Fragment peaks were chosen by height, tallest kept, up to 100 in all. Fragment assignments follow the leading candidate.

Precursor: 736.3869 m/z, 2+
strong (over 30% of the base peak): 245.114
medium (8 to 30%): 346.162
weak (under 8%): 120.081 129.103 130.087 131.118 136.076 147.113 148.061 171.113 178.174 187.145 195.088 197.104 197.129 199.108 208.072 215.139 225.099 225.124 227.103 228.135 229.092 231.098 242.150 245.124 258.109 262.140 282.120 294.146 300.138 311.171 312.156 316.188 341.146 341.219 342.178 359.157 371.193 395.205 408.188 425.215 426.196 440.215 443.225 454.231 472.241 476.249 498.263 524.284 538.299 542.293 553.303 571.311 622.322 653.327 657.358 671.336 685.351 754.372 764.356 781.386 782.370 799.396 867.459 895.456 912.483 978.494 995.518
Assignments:
ion	m/z
y1 +E	148.061
y2 +P	245.114
y3 +T	346.162
b2 +LQ	242.150
b3 +E	371.193
b4 +T	472.241
b5 +V	571.311
b6 +N	685.351
b7 +N	799.396
b8 +L	912.483
y2-H2O	227.103
b2-NH3	225.124
b4-H2O	454.231
b5-H2O	553.303
b7-H2O	781.386
b7-NH3	782.370
b8-NH3	895.456
b9-H2O	995.518
a6	657.358
int. TP-CO	171.113
int. LT-CO	187.145
int. LT-H2O	197.129
int. TP	199.108
int. LT	215.139
int. NL	228.135
int. NN	229.092
int. ET	231.098
int. QE	258.109
int. TLT	316.188
int. QET-H2O	341.146
int. NNL	342.178
int. QET	359.157
int. NNLT	443.225
Candidates, best first:
1) LQETVNNLTLTPE	0.99
Calculated monoisotopic mass: 1470.7566 Da
Bonds covered: 10 of 12
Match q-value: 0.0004
Peptide ends: one end was not made by the enzyme
Residues the ladder does not order: L1-Q2, T9-L10

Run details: The digesting enzyme was trypsin. Which instrument and fragmentation? Orbitrap Fusion Lumos and HCD.